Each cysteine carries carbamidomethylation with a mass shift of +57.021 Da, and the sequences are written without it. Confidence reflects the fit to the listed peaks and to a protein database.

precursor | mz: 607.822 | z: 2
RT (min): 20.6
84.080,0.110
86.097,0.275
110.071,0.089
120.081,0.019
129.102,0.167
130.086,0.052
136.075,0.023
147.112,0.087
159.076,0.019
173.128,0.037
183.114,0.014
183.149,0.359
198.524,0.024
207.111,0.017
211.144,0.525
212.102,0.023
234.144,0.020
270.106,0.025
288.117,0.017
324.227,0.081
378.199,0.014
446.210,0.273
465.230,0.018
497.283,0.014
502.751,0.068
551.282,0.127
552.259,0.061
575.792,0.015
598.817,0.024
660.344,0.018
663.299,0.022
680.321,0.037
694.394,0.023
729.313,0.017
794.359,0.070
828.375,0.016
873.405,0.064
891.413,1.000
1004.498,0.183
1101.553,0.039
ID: LPLPNQSSGSSK
Confidence: 0.99
Mods: none
Formula: C51H87N15O19
Theoretical neutral mass: 1213.6303 Da
Share of listed intensity explained: 91%
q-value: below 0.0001
Protein match: CCZ1/INTU/HSP4 first Longin domain-containing protein (SMACR_06514, A0A8S8ZAX5)
Species: Sordaria macrospora
Precursor neutral mass: 1213.629 Da
Peak annotations:
* 84.08 = imm K-NH3
* 86.10 = imm L/I
* 129.10 = y1-H2O
* 130.09 = y1-NH3
* 147.11 = y1
* 183.15 = a2
* 211.14 = b2
* 212.10 = internal PN
* 234.14 = y2
* 324.23 = b3
* 378.20 = y4
* 446.21 = y9^2+
* 465.23 = y5
* 502.75 = y10^2+
* 551.28 = y11^2+
* 552.26 = y6
* 598.82 = precursor-H2O^2+
* 663.30 = y7-NH3
* 680.32 = y7
* 794.36 = y8
* 873.41 = y9-H2O
* 891.41 = y9
* 1004.50 = y10
* 1101.55 = y11

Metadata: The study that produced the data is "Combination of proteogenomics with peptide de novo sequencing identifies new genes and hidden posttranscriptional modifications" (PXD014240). Sample: Sordaria macrospora. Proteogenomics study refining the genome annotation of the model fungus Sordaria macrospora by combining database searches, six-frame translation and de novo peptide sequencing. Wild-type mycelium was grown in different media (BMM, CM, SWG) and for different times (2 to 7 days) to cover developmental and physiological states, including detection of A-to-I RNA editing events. Conditions of this sample: strain: R19027 (wild type); genotype: wild type; genome: PRJNA391581; material: mycelium; time: 7 days; medium: BMM liquid medium; method: trypsin digestion, pH 8. Digestion of the proteins employed trypsin.